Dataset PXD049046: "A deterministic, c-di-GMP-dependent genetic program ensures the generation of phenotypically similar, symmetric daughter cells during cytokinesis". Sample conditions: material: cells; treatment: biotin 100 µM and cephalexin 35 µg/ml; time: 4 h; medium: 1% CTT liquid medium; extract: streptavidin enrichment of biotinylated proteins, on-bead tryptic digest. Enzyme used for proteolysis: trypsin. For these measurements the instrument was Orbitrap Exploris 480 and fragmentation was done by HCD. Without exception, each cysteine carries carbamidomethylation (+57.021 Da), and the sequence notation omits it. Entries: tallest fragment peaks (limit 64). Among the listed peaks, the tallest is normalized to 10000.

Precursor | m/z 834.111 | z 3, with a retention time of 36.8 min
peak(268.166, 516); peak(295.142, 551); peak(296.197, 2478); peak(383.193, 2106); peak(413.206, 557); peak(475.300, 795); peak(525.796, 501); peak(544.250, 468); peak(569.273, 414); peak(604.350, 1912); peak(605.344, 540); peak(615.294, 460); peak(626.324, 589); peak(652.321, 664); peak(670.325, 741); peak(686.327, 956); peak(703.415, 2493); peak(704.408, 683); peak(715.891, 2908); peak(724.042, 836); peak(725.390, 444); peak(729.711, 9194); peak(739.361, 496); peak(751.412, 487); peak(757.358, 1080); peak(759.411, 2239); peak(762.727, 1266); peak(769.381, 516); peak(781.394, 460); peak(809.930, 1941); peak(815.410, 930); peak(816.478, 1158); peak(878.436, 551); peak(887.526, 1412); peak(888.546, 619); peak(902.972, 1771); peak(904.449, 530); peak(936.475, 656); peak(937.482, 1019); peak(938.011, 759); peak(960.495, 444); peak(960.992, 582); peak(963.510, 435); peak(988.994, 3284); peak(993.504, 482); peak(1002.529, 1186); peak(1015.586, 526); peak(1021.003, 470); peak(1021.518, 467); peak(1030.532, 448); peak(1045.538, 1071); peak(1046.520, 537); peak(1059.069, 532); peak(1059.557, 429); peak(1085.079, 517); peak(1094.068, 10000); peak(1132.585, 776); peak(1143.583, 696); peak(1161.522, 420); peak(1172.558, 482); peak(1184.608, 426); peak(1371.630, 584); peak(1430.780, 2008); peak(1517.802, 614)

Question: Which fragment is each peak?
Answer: 475.30 = y4 | 604.35 = y5 +E | 703.42 = y6 +V | 816.48 = y7 +I | 887.53 = y8 +A | 1015.59 = y9 +Q | 1430.78 = y14 | 715.89 = y14^2+ | 1517.80 = y15 +S | 759.41 = y15^2+ | 809.93 = y16^2+ +T | 902.97 = y17^2+ +W | 960.50 = y18^2+ +D | 988.99 = y19^2+ +G | 1045.54 = y20^2+ +L | 1094.07 = y21^2+ +P | 729.71 = y21^3+ | 1143.58 = y22^2+ +V | 1085.08 = y21-18^2+ | 296.20 = b3-18 | 268.17 = PLG internal | 383.19 = PLGD internal | 544.25 = PGGGFQ internal | 569.27 = PLGDW internal | 670.33 = PLGDWT internal | 960.99 = y18^2+ isotope

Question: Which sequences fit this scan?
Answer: LTVPLGDWTSPGGGFQAIVEATRK, probability 0.99